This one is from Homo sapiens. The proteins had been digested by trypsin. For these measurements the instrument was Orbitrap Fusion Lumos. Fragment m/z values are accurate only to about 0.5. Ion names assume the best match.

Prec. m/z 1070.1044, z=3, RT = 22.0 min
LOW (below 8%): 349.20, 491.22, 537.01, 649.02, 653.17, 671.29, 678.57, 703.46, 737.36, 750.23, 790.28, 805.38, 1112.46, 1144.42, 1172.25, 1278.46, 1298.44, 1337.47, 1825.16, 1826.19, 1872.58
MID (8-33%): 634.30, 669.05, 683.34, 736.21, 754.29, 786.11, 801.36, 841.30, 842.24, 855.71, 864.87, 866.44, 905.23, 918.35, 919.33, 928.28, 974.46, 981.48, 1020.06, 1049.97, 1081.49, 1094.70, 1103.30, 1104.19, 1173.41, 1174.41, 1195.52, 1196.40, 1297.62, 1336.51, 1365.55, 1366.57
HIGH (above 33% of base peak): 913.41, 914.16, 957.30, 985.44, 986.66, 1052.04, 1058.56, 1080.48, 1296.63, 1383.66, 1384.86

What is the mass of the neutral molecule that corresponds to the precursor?
3207.291 Da [(m/z − 1.00728) × 3].

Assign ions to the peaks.
349.20 y3 | 491.22 b7^2 | 537.01 y10^2 | 634.30 y6 | 649.02 b10^2 | 669.05 y12^2 | 703.46 y7-H3PO4 | 750.23 y13^2 | 790.28 y8-H3PO4 | 801.36 y7 | 864.87 y16^2 | 866.44 b6 | 913.41 y17^2 | 957.30 y18^2 | 974.46 y10-H3PO4 | 981.48 b7 | 985.44 y9 | 1080.48 b8 | 1081.49 b8 13C | 1112.46 b19^2 | 1172.25 y22^2 | 1173.41 y11 | 1174.41 y11 13C | 1195.52 b9 | 1196.40 b9 13C | 1296.63 b10 | 1297.62 b10 13C | 1336.51 y12 or b23^2 | 1365.55 b11-H2O or y25-H2O^2 | 1383.66 b11 | 1384.86 b11 13C

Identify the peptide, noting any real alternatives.
(tmt)-SGSM(ox)EEDVDTSPGGDYYTSPSS(ph)PTSSSR
Probability: 90%

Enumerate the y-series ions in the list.
y3, y6, y7, y9, y10, y11, y12, y13, y16, y17, y18 and y22.

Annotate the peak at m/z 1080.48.
m/z 1080.48 is b8: the first 8 residues (SGSMEEDV), charge 1+.

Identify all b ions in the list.
b6, b7, b8, b9, b10, b11 and b19.